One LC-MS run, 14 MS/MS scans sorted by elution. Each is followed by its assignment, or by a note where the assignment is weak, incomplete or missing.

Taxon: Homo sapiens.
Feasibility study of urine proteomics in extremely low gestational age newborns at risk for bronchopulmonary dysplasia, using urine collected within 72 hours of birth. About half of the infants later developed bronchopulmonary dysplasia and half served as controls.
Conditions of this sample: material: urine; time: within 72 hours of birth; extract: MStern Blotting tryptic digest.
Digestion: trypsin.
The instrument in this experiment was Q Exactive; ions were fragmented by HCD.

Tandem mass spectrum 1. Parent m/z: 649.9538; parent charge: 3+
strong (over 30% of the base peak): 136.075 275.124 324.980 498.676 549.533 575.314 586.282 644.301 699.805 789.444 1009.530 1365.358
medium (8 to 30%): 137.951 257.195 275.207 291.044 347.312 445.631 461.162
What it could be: {"HHC(+57.02)EC(+57.02)SQGYTLNADKK": "90%"}
Molecular formula: C79H122N26O28S2
Bond coverage: 6 of 15
Source protein: Matrilin-3 (MATN3, O15232)
Protein positions: 287-302
Taxon: Homo sapiens
Residues the ladder does not order: C3-Q7, T10-L11, N12-D14
Fragment assignments:
136.075	Imm-Y
257.195	y2-H2O
275.124	b2
275.207	y2
461.162	b7-H2O 2+
498.676	b8 2+
575.314	y5
789.444	y7
1009.530	y9

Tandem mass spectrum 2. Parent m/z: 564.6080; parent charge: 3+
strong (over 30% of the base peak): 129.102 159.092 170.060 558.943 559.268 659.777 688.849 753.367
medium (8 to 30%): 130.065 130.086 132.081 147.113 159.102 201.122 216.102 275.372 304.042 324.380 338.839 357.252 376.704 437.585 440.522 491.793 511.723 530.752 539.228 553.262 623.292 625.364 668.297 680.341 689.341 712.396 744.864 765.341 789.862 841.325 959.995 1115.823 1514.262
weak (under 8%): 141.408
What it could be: {"WEC(+57.02)NRPHSPNGPLK": "90%"}
Molecular formula: C73H110N24O21S
Bond coverage: 6 of 13
Source protein: Ephrin-A5 (EFNA5, P52803)
Protein positions: 100-113
Taxon: Homo sapiens
Residues the ladder does not order: C3-H7, P9-G11, P12-L13
Fragment assignments:
129.102	y1-H2O
130.086	y1-NH3
147.113	y1
159.092	Imm-W
357.252	y3
558.943	p-NH3 3+
625.364	y6
659.777	b11-NH3 2+
668.297	b11 2+
680.341	y12-NH3 2+
688.849	y12 2+
712.396	y7
744.864	y13-NH3 2+
753.367	y13 2+

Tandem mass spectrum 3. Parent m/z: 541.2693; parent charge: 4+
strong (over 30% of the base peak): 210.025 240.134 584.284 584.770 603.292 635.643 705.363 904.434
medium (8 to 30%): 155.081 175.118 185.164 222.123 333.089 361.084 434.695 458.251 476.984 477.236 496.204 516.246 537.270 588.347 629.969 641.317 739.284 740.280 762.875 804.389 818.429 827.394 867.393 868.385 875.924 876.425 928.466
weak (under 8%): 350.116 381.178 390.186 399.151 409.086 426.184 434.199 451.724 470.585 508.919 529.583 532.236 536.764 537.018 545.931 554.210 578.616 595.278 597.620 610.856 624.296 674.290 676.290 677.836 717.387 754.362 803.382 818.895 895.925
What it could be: {"EKPGPEDKLHEQC(+57.02)RPWR": "99%"}
Molecular formula: C93H144N30O28S
Bond coverage: 12 of 16
Source protein: Folate receptor alpha (FOLR1, P15328)
Protein positions: 45-61
Taxon: Homo sapiens
Residues the ladder does not order: E1-K2, Q12-R14, P15-W16
Fragment assignments:
155.081	internal PG
175.118	y1
240.134	b2-H2O
381.178	internal PGPE
390.186	y8 3+
399.151	internal GPED
451.724	y6 2+
458.251	y3
476.984	y15 4+
477.236	y15 4+ iso1
496.204	internal PGPED
508.919	y11 3+
516.246	y7 2+
536.764	p-H2O 4+
537.018	p-NH3 4+
537.270	p-NH3 4+ iso1
584.284	y13 3+
584.770	y8 2+
603.292	y14 3+
624.296	internal PGPEDK
635.643	y15 3+
641.317	y9 2+
705.363	y10 2+
754.362	y11-NH3 2+
762.875	y11 2+
818.895	y12-NH3 2+
827.394	y12 2+
875.924	y13 2+
876.425	y13 2+ iso1
895.925	y14-NH3 2+
904.434	y14 2+

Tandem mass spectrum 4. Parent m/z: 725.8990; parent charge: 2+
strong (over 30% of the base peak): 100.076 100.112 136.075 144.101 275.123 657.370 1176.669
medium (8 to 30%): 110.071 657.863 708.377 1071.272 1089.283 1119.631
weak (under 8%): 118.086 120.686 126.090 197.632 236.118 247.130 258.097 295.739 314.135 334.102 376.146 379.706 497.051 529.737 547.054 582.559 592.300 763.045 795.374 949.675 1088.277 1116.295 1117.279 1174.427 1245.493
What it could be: {"HHGPTITAKLYGR": "90%"}
Molecular formula: C65H103N21O17
Bond coverage: 3 of 12
Source protein: Protein AMBP (AMBP, P02760)
Protein positions: 141-153
Taxon: Homo sapiens
Residues the ladder does not order: P4-R13
Fragment assignments:
110.071	Imm-H
136.075	Imm-Y
247.130	a2
275.123	b2
314.135	b3-H2O
657.370	y12 2+
1119.631	y10
1176.669	y11

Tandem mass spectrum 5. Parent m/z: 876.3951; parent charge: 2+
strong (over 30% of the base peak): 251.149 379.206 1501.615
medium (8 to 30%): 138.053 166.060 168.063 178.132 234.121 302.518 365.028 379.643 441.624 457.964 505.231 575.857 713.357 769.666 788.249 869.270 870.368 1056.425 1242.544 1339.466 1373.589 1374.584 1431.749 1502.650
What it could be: {"LHQMSVADSGEYVC(+57.02)R": "90%"}
Molecular formula: C72H114N22O25S2
Bond coverage: 5 of 14
Source protein: Basement membrane-specific heparan sulfate proteoglycan core protein (HSPG2, P98160)
Protein positions: 2683-2697
Taxon: Homo sapiens
Residues the ladder does not order: L1-H2, S5-V6, A7-D8, S9-R15
Fragment assignments:
251.149	b2
379.206	b3
505.231	b10-NH3 2+
870.368	y7
1056.425	y9
1242.544	y11
1373.589	y12
1374.584	y12 iso1
1501.615	y13

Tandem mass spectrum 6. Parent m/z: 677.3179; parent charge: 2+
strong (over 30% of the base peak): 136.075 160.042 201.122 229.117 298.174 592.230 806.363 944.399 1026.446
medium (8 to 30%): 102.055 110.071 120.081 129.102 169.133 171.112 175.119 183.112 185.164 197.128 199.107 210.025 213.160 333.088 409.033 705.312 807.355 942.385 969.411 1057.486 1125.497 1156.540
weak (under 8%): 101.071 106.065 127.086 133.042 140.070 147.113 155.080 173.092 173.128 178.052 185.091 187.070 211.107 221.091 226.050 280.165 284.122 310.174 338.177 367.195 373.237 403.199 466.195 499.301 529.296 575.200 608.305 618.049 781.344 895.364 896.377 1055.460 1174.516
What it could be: {"EVVGYTIPC(+57.02)C(+57.02)R": "99%"}
Molecular formula: C57H92N16O18S2
Bond coverage: 7 of 10
Source protein: Inactive serine protease PAMR1 (PAMR1, Q6UXH9)
Protein positions: 60-70
Taxon: Homo sapiens
Residues the ladder does not order: E1-V2, P8-C10
Fragment assignments:
102.055	a1
133.042	Imm-C(cam)
136.075	Imm-Y
175.119	y1
201.122	a2
211.107	b2-H2O
221.091	internal GY
229.117	b2
310.174	b3-H2O
367.195	b4-H2O
575.200	y4-NH3
592.230	y4
705.312	y5
806.363	y6
969.411	y7
1026.446	y8
1125.497	y9

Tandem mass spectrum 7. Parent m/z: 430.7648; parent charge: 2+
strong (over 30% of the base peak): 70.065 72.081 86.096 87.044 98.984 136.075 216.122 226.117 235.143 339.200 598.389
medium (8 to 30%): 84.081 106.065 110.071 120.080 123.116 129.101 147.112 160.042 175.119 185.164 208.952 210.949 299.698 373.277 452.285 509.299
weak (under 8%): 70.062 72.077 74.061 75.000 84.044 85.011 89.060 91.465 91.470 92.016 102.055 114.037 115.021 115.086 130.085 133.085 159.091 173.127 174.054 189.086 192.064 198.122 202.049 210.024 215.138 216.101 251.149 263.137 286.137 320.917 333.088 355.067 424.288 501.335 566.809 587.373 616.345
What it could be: {"YVPQLLK": "90%"}
Molecular formula: C42H69N9O10
Bond coverage: 4 of 6
Source protein: Ecto-ADP-ribosyltransferase 3 (ART3, Q13508)
Protein positions: 51-57
Taxon: Homo sapiens
Residues the ladder does not order: Y1-V2
Fragment assignments:
70.065	Imm-P
72.081	Imm-V
84.044	Imm-Q-NH3
84.081	Imm-K-NH3
86.096	Imm-L/I
129.101	y1-H2O
130.085	y1-NH3
136.075	Imm-Y
147.112	y1
198.122	internal PQ-CO
226.117	internal PQ
235.143	a2
263.137	b2
299.698	y5 2+
339.200	internal PQL
373.277	y3
452.285	internal PQLL
501.335	y4
598.389	y5

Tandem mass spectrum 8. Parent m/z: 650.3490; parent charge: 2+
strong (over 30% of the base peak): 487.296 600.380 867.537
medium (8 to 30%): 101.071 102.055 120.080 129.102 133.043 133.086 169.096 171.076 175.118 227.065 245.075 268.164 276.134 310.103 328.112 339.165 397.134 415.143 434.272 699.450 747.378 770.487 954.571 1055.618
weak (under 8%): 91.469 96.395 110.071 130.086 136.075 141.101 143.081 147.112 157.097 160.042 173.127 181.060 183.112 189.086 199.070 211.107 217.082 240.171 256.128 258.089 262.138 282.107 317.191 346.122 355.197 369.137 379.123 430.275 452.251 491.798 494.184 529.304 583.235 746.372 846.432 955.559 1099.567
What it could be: {"EDTSPAVLGLAAR": "99%"}
Molecular formula: C55H94N16O20
Bond coverage: 10 of 12
Source protein: Nidogen-2 (NID2, Q14112)
Protein positions: 126-138
Taxon: Homo sapiens
Residues the ladder does not order: E1-D2
Fragment assignments:
102.055	a1
141.101	internal PA-CO
143.081	internal AA
169.096	internal PA
171.076	internal TS-H2O
175.118	y1
189.086	internal TS
217.082	a2
227.065	b2-H2O
245.075	b2
256.128	internal SPA
268.164	internal PAV
317.191	y3
328.112	b3-H2O
346.122	b3
355.197	internal SPAV
415.143	b4-H2O
430.275	y4
434.272	y9 2+
487.296	y5
583.235	b6-H2O
600.380	y6
699.450	y7
770.487	y8
867.537	y9
954.571	y10
1055.618	y11

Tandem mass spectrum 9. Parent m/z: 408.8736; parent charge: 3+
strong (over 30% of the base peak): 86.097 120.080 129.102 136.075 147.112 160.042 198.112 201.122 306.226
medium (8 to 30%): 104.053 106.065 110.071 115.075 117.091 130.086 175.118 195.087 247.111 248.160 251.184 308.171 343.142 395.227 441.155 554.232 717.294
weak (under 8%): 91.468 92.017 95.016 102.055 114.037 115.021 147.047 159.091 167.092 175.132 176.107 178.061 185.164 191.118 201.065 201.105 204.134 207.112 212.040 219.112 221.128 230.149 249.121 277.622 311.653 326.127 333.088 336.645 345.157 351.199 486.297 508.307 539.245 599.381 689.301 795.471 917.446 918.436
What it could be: {"LGHMDYLFTK": "99%"}
Molecular formula: C57H85N13O15S
Bond coverage: 6 of 9
Source protein: Uroplakin-1a (UPK1A, O00322)
Protein positions: 207-216
Taxon: Homo sapiens
Residues the ladder does not order: L1-H3, M4-D5
Fragment assignments:
86.097	Imm-L/I
104.053	Imm-M
110.071	Imm-H
120.080	Imm-F
129.102	y1-H2O
130.086	y1-NH3
136.075	Imm-Y
147.112	y1
167.092	internal GH-CO
195.087	internal GH
221.128	internal FT-CO
230.149	y2-H2O
248.160	y2
249.121	internal FT
277.622	b5 2+
308.171	b3
326.127	internal GHM
395.227	y3
441.155	internal GHMD
508.307	y4
539.245	internal DYLF
554.232	b5
689.301	a6
717.294	b6
917.446	y7

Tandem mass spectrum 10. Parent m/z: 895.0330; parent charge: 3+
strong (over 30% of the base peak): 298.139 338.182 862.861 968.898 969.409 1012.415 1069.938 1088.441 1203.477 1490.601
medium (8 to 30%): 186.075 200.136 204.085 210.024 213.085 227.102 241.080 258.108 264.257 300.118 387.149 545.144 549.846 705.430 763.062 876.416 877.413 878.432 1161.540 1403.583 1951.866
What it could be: {"ASQEEDSPDSFSSLDSEMC(+57.02)KDYR": "90%"}
Molecular formula: C108H163N29O47S2
Bond coverage: 9 of 22
Source protein: Serine protease inhibitor Kazal-type 5 (SPINK5, Q9NQ38)
Protein positions: 975-997
Taxon: Homo sapiens
Residues the ladder does not order: A1-E5, P8-D9, S10-F11, S13-L14, S16-D21, Y22-R23
Fragment assignments:
213.085	internal PD
258.108	internal QE
300.118	internal DSP
338.182	y2
387.149	internal QEE
862.861	y14 2+
968.898	y16 2+
969.409	y16 2+ iso1
1012.415	y17 2+
1069.938	y18 2+
1088.441	y8
1203.477	y9
1403.583	y11
1490.601	y12

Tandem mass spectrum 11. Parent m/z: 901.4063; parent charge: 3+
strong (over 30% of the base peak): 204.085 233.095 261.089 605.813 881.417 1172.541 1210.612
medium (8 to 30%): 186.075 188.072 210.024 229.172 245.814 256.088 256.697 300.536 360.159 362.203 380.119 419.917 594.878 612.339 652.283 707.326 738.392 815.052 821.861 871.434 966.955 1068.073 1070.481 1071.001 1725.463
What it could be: {"MEVGPTM(+15.99)VGDEQSDPELMQHLGASK": "90%"}
Molecular formula: C111H180N30O42S3
Bond coverage: 6 of 24
Source protein: GTP cyclohydrolase 1 feedback regulatory protein (GCHFR, P30047)
Protein positions: 12-36
Taxon: Homo sapiens
Residues the ladder does not order: M1-E2, G4-D14, P15-L17, M18-Q19, H20-L21, G22-K25
Fragment assignments:
233.095	a2
261.089	b2
360.159	b3
362.203	y4
605.813	y11 2+
612.339	y6
871.434	y8
1210.612	y11

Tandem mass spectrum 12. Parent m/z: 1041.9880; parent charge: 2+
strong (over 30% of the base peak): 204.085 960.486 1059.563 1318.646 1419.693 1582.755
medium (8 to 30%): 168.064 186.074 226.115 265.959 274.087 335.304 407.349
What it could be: {"EDAGQYTC(+57.02)VVTNELGEAVK": "90%"}
Molecular formula: C87H139N23O34S
Bond coverage: 4 of 18
Source protein: Hemicentin-2 (HMCN2, Q8NDA2)
Protein positions: 2614-2632
Taxon: Homo sapiens
Residues the ladder does not order: E1-Q5, C8-V10, T11-K19
Fragment assignments:
960.486	y9
1318.646	y12
1419.693	y13
1582.755	y14

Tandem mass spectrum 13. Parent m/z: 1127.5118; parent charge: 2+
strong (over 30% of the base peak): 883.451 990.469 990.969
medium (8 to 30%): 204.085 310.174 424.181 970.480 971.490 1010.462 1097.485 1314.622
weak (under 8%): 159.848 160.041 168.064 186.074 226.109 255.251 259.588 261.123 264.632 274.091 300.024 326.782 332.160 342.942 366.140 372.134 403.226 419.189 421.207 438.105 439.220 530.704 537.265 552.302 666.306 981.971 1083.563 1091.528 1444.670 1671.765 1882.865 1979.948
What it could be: {"NC(+57.02)PPNDLEC(+57.02)ALSPYALEYK": "99%"}
Molecular formula: C98H148N24O33S2
Bond coverage: 10 of 18
Source protein: Hemicentin-1 (HMCN1, Q96RW7)
Protein positions: 5519-5537
Taxon: Homo sapiens
Residues the ladder does not order: N1-C2, P4-N5, D6-E8, C9-A10, P13-A15, Y18-K19
Fragment assignments:
261.123	internal PY
310.174	y2
332.160	internal PYA
372.134	b3
419.189	internal SPYA
421.207	y3-H2O
424.181	internal PPND
439.220	y3
537.265	internal PPNDL
552.302	y4
666.306	internal PPNDLE
883.451	y7
970.480	y8
971.490	y8 iso1
981.971	y17-NH3 2+
990.469	y17 2+
990.969	y17 2+ iso1
1083.563	y9
1314.622	y11
1671.765	y14
1882.865	y16
1979.948	y17

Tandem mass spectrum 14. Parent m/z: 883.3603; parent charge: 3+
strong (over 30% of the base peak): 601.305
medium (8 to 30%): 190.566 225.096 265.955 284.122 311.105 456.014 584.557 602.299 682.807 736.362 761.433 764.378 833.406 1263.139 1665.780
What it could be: {"QC(+57.02)ETSMDGEAGLC(+57.02)WC(+57.02)VYPWNGK": "60%", "something else": "40%"}
Fragment assignments:
601.305	y5
764.378	y6